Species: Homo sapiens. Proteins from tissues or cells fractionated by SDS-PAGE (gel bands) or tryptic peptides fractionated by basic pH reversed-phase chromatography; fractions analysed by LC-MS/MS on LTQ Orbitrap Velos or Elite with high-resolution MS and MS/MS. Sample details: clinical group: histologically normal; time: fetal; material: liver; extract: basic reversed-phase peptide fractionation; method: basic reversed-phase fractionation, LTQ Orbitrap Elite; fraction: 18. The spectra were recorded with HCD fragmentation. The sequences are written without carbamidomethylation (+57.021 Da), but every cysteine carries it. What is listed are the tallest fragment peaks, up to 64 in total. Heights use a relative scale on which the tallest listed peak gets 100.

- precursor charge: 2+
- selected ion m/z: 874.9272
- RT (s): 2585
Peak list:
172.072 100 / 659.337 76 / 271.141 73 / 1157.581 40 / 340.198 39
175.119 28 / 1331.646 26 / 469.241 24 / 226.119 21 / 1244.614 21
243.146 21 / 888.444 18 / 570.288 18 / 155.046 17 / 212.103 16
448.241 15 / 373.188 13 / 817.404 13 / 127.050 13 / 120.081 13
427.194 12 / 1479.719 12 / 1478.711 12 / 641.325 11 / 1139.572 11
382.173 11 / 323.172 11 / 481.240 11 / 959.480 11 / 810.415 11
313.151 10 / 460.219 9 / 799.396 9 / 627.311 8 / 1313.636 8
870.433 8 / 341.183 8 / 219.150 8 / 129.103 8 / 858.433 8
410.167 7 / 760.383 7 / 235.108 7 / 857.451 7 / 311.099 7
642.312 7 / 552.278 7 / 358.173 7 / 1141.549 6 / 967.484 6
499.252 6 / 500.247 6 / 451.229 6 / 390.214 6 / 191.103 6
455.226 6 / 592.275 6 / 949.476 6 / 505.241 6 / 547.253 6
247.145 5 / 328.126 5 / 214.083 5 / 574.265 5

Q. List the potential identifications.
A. GNVFSSPTAAGTPNKETA
Confidence: high
Alternative assignments: none found

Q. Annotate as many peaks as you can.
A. 191.103 y2, 448.241 y4, 659.337 y6, 760.383 y7, 817.404 y8, 888.444 y9, 959.480 y10, 1157.581 y12, 1244.614 y13, 1331.646 y14, 1478.711 y15, 172.072 b2, 271.141 b3, 505.241 b5, 592.275 b6, 641.325 y6-H2O, 642.312 y6-NH3, 799.396 y8-H2O, 870.433 y9-H2O, 1139.572 y12-H2O, 570.288 y12-H2O++, 1313.636 y14-H2O, 155.046 b2-NH3, 574.265 b6-H2O, 243.146 a3, 212.103 int PN, 219.150 int VF-CO, 235.108 int FS, 247.145 int VF, 313.151 int TPN, 340.198 int PNK, 341.183 int PTAA, 469.241 int PNKE, 499.252 int PTAAGT, 120.081 imm F, 1479.719 y15 isotope

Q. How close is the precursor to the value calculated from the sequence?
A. m/z calculated: 874.9261. Resulting error: +1.2 ppm.

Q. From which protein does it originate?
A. Caldesmon (CALD1, Q05682), residues 719 to 736.

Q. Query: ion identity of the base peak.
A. The ion observed at m/z 172.072 is b2. It represents the first 2 residues (GN), charge 1+.

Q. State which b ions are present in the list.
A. b2, b3, b5 and b6.